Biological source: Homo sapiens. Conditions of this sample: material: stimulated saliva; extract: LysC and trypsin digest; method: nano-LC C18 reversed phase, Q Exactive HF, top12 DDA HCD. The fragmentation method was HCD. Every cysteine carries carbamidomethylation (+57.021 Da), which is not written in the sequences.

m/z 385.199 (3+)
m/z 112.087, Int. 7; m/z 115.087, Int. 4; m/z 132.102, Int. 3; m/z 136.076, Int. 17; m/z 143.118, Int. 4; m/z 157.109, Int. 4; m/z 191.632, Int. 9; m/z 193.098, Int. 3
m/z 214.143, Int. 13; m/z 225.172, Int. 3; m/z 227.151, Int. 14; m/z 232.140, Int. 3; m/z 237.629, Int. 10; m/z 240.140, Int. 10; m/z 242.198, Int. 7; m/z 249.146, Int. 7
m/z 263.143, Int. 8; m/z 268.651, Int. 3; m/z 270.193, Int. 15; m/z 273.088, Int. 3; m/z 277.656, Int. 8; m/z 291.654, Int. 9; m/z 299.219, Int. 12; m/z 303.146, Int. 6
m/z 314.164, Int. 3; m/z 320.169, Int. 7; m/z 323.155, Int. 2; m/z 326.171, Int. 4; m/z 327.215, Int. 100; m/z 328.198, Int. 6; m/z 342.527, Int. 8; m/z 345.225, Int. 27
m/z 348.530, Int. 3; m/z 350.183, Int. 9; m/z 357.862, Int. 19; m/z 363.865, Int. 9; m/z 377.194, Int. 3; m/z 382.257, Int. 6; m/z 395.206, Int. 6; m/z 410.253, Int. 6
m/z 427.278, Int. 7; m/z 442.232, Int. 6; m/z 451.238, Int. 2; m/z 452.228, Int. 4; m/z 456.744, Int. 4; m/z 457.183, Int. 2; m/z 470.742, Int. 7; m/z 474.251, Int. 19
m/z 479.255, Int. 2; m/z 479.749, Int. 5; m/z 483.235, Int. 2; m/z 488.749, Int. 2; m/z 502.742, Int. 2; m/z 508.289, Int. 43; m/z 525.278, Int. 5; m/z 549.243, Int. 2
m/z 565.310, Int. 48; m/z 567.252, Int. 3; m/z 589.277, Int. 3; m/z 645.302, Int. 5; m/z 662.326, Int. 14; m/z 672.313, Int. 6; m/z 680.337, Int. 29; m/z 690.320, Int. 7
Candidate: RLGM(ox)DGYRGI (very high)
Modifications: oxidation on M4
Calculated mass: 1152.5710 Da
Share of listed intensity explained: 62%
Cleavages seen: 8 of 9
Precursor neutral mass: 1152.575 Da
Order not shown by the fragments: R1-L2
Fragment ions: 327.215 = b3 | 565.310 = y5 | 508.289 = y4 | 680.337 = y6 | 345.225 = y3 | 474.251 = b4 | 136.076 = Y immonium | 270.193 = b2 | 662.326 = y6-H2O | 299.219 = a3 | 237.629 = b4^2 | 363.865 = precursor-CH4SO^3 | 112.087 = R-NH3 immonium | 242.198 = a2 | 328.198 = y3-NH3 | 410.253 = b4-CH4SO | 525.278 = b5-CH4SO | 132.102 = y1 | 589.277 = b5 | 377.194 = internal-GYR | 483.235 = b8^2 | 502.742 = b9-H2O^2